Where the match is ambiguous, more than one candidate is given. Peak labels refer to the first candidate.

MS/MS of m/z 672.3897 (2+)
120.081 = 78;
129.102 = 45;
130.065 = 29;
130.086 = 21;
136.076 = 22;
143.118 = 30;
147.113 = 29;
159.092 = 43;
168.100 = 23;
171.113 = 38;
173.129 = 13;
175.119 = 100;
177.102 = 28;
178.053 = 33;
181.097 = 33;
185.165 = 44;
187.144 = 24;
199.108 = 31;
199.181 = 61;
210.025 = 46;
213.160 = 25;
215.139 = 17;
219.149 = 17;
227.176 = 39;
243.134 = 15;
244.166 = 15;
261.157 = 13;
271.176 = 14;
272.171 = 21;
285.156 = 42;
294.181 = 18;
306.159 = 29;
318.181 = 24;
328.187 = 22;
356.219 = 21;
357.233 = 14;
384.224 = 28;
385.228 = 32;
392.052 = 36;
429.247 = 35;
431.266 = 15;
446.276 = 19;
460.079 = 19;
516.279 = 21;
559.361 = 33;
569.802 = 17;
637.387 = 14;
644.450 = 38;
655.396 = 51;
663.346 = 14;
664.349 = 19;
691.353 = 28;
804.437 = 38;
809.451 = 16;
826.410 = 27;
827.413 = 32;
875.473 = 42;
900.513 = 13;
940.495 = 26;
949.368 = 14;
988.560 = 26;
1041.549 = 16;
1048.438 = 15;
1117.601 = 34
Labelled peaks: 136.076 = imm Y | 175.119 = y1+ | 199.181 = a2+ | 227.176 = b2+ | 272.171 = y2+ | 356.219 = b3+ | 691.353 = y5+ | 804.437 = y6+ | 875.473 = y7+ | 988.560 = y8+ | 1117.601 = y9+
Top candidate: LLELALQQYPR (firm, 99%)
Modifications: none | Calculated mass: 1342.7609 Da | Mass error: +2.9 ppm | Backbone bonds with an ion: 7 of 10 | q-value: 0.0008 | Protein: DnaJ homolog subfamily C member 1 (DNAJC1, Q96KC8) | Location: 504-514 | Protein's organism: Homo sapiens | Neutral mass: 1342.765 Da | Order not fixed by the main ion series: Q7-Y9
Further peaks fit a co-eluting peptide: GFPTIYFSPANK, 2+, precursor 671.35. Ions: 147.113 = y1+ | 261.157 = y2+ | 429.247 = y4+ | 516.279 = b5+ | 663.346 = y6+ | 826.410 = b7+

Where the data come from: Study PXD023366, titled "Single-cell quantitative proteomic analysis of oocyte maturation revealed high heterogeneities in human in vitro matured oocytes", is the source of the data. Sample from Homo sapiens. The sample: material: oocyte (single cell); time: metaphase II; treatment: in vitro maturation. Digestion of the proteins employed trypsin. The instrument was Q Exactive HF, and the fragmentation method was HCD.